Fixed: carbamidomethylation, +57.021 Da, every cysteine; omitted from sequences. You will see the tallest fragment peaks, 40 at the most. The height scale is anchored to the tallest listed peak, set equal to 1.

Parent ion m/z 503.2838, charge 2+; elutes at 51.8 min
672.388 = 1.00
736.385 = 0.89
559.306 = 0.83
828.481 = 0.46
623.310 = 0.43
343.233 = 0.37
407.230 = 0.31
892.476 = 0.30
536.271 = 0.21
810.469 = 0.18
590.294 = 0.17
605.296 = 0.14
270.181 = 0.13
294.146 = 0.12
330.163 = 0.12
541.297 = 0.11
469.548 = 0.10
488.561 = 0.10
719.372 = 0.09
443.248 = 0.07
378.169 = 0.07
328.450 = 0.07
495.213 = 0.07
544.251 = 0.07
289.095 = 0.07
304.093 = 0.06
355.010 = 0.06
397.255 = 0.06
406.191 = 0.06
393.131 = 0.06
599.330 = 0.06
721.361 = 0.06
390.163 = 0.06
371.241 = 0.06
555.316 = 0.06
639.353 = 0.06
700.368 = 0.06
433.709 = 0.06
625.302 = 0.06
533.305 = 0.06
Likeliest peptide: LGVLSELM(+15.99)K
ID confidence: very high
PTMs: oxidation on M8
Share of listed intensity explained: 74%
Bond coverage: 6 of 8
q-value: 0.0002
Source protein: Apolipoprotein Eb (apoeb, A0A6P6R6K3)
Residues whose order the peaks leave open: G2-V3, M8-K9
Fragment assignments:
672.388 = 1.00 (y6-CH4SO)
736.385 = 0.89 (y6)
559.306 = 0.83 (y5-CH4SO)
828.481 = 0.46 (y8-CH4SO)
623.310 = 0.43 (y5)
343.233 = 0.37 (y3-CH4SO)
407.230 = 0.31 (y3)
892.476 = 0.30 (y8)
536.271 = 0.21 (y4)
810.469 = 0.18 (unassigned)
590.294 = 0.17 (unassigned)
605.296 = 0.14 (y5-H2O)
270.181 = 0.13 (b3)
294.146 = 0.12 (y2)
330.163 = 0.12 (int LSE)
541.297 = 0.11 (unassigned)
469.548 = 0.10 (unassigned)
488.561 = 0.10 (unassigned)
719.372 = 0.09 (unassigned)
443.248 = 0.07 (int LSEL)
378.169 = 0.07 (unassigned)
328.450 = 0.07 (unassigned)
495.213 = 0.07 (unassigned)
544.251 = 0.07 (unassigned)
289.095 = 0.07 (unassigned)
304.093 = 0.06 (unassigned)
355.010 = 0.06 (unassigned)
397.255 = 0.06 (unassigned)
406.191 = 0.06 (unassigned)
393.131 = 0.06 (unassigned)
599.330 = 0.06 (b6)
721.361 = 0.06 (unassigned)
390.163 = 0.06 (unassigned)
371.241 = 0.06 (unassigned)
555.316 = 0.06 (unassigned)
639.353 = 0.06 (unassigned)
700.368 = 0.06 (unassigned)
433.709 = 0.06 (unassigned)
625.302 = 0.06 (unassigned)
533.305 = 0.06 (unassigned)

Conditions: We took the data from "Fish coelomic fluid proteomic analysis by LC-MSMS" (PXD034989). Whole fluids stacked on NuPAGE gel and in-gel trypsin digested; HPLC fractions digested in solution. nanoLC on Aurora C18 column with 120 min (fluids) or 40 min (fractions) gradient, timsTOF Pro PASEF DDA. Digestion enzyme: trypsin. Acquisition instrument: timsTOF Pro.